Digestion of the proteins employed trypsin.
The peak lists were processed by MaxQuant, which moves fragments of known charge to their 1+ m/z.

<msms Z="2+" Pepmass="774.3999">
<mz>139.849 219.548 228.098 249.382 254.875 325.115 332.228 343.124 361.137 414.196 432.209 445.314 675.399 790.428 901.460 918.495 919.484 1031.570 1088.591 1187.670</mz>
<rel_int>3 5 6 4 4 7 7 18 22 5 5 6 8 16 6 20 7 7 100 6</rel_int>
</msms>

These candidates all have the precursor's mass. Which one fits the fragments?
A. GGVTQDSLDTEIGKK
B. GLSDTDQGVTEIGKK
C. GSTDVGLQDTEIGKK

(C)

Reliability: 99%
Matched peaks: 332.228 (y(3)), 445.314 (y(4)), 675.399 (y(6)), 790.428 (y(7)), 918.495 (y(8)), 1031.570 (y(9)), 1088.591 (y(10)), 1187.670 (y(11)), 361.137 (b(4)), 901.460 (y(8)-NH3), 228.098 (b(3)-H2O), 343.124 (b(4)-H2O), 414.196 (int(GLQD))